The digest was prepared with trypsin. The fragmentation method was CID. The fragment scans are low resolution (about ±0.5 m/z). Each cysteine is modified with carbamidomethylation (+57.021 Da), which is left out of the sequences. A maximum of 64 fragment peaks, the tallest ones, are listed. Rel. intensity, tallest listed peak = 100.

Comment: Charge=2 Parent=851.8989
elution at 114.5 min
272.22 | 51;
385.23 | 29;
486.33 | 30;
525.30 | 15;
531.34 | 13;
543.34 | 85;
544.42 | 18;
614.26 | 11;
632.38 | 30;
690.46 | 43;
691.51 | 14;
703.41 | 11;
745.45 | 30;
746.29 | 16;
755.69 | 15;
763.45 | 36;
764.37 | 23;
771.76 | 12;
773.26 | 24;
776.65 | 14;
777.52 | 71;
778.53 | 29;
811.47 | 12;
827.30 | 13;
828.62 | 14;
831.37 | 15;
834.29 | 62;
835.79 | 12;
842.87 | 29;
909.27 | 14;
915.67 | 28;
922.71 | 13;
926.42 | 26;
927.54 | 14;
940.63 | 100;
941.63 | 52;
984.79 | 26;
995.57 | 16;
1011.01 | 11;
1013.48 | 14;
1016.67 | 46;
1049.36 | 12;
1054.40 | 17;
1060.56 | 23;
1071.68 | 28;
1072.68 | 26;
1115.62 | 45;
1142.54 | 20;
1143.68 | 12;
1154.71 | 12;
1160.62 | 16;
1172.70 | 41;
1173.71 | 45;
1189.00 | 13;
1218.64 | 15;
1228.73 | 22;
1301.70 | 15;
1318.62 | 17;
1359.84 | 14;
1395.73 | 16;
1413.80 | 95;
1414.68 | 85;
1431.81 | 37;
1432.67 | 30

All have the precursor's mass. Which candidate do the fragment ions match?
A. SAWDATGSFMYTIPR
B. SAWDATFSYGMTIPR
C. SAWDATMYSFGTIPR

It's C: SAWDATMYSFGTIPR.

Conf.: 99%
Matched peaks: y2 = 272.22, y3 = 385.23, y4 = 486.33, b5 = 531.34, y5 = 543.34, y5 13C = 544.42, b6-H2O = 614.26, b6 = 632.38, y6 = 690.46, y6 13C = 691.51, b7-H2O = 745.45, b7-H2O 13C = 746.29, b7 = 763.45, b7 13C = 764.37, y7 = 777.52, y7 13C = 778.53, p-H2O++ = 842.87, b8 = 926.42, b8 13C = 927.54, y8 = 940.63, y8 13C = 941.63, b9-H2O = 995.57, b9 = 1013.48, y9 = 1071.68, b10-H2O = 1142.54, b10-H2O 13C = 1143.68, y10-H2O = 1154.71, b10 = 1160.62, y10 = 1172.70, b12 = 1318.62, b13-H2O = 1413.80, b13-H2O 13C = 1414.68, b13 = 1431.81, b13 13C = 1432.67